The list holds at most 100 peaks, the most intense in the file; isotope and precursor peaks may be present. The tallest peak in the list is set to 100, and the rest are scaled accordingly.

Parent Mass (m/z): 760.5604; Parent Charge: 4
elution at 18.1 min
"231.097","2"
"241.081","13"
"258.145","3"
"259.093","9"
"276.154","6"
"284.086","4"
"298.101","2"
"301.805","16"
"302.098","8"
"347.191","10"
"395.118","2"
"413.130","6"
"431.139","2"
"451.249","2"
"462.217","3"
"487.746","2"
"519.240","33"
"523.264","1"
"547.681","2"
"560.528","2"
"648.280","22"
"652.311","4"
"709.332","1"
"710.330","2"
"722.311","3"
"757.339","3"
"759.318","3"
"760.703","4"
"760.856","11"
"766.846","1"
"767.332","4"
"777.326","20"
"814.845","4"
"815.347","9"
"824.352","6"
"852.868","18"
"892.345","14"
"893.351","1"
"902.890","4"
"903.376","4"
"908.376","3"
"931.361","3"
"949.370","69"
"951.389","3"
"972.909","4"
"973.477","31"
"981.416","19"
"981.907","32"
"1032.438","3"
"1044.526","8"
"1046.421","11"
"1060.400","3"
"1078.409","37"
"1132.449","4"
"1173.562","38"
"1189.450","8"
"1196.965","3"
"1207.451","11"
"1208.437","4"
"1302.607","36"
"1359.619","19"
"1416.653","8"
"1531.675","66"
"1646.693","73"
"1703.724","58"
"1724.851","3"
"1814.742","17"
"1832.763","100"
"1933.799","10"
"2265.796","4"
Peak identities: 276.154 = y2; 347.191 = y3; 462.217 = y4; 519.240 = y5; 648.280 = y6; 777.326 = y7; 892.345 = y8; 949.370 = y9; 1078.409 = y10; 1207.451 = y11; 973.477 = b8; 1044.526 = b9; 1173.562 = b10; 1302.607 = b11; 1359.619 = b12; 1416.653 = b13; 1531.675 = b14; 1646.693 = b15; 1703.724 = b16; 1832.763 = b17; 981.416 = b18^2; 258.145 = y2-H2O; 931.361 = y9-H2O; 1060.400 = y10-H2O; 1189.450 = y11-H2O; 757.339 = b14-H2O^2; 814.845 = b15-H2O^2; 815.347 = b15-NH3^2; 1814.742 = b17-H2O; 908.376 = b17-NH3^2; 972.909 = b18-NH3^2; 231.097 = int. EE-CO; 241.081 = int. EE-H2O; 259.093 = int. EE; 284.086 = int. DGE-H2O; 302.098 = int. DGE; 431.139 = int. DGEE; 893.351 = y8 M+1
Top candidate: RRPGVEYDAEEGGDDGEEEGDEEGDAEK
Chance of being right: 99%
PTMs: none | Molecular formula: C120H179N35O58 | Precursor mass error: -0.3 ppm | Matched intensity: 82% | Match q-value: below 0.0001 | Source protein: AB hydrolase-1 domain-containing protein (SMACR_09322, A0A8S8ZMF7) | Position in protein: 132-159 | Precursor neutral mass: 3038.212 Da | Order not shown by the fragments: R1-D8, E27-K28

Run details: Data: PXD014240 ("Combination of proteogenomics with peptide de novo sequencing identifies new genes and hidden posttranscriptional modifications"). Biological source: Sordaria macrospora. Conditions of this sample: strain: R19027 (wild type); genotype: wild type; genome: PRJNA391581; material: mycelium; time: 7 days; medium: BMM liquid medium; method: trypsin digestion, pH 8. Digested with trypsin.